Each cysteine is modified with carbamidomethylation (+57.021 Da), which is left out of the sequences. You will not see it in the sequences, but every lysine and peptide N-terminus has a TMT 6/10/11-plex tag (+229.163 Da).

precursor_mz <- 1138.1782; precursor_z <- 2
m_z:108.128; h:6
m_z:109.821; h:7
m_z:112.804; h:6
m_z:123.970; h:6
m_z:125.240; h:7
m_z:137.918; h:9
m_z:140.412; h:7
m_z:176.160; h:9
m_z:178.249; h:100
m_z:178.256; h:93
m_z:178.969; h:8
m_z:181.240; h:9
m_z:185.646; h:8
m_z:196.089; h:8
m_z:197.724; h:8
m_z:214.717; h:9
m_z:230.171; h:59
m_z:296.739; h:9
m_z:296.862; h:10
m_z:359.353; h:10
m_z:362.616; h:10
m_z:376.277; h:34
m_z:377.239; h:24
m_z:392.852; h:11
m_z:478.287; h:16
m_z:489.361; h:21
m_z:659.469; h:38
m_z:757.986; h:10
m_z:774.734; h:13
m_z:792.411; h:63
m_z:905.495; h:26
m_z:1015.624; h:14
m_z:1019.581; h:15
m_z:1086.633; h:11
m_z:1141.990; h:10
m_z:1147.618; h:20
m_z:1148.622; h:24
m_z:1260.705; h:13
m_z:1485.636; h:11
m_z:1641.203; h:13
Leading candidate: FTAQDLLELGIADGIIK
Est. probability: 99%
Not ruled out: none
Modifications: only the fixed ones; Source protein: Acetyl-coenzyme A carboxylase carboxyl transferase subunit alpha (accA, B8FTK8); Position in protein: 249-265; Organism: Desulfitobacterium hafniense; Precursor neutral mass: 2274.342 Da; Order not shown by the fragments: A3-D5, L7-E8, G10-D13, G14-I15
Peaks accounted for: 230.171 -> whole tag, 376.277 -> y1, 377.239 -> b1, 478.287 -> b2, 489.361 -> y2, 659.469 -> y4, 792.411 -> b5, 905.495 -> b6, 1147.618 -> b8, 1148.622 -> b8 isotope, 1260.705 -> b9

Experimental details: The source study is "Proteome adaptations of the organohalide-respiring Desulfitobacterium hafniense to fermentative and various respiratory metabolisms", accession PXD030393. Organism(s): Desulfitobacterium hafniense DCB-2. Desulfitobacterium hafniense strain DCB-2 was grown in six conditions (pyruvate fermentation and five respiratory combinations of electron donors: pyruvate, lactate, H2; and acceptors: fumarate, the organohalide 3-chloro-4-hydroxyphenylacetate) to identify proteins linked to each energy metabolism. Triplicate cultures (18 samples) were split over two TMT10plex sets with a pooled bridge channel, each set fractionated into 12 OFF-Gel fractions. Sample details: strain: DCB-2; material: cells; extract: OFF-Gel peptide fraction; fraction: 01. Peptides were generated by digestion with trypsin. The peptide ions were fragmented by HCD; the mass spectrometer was Orbitrap Fusion Lumos.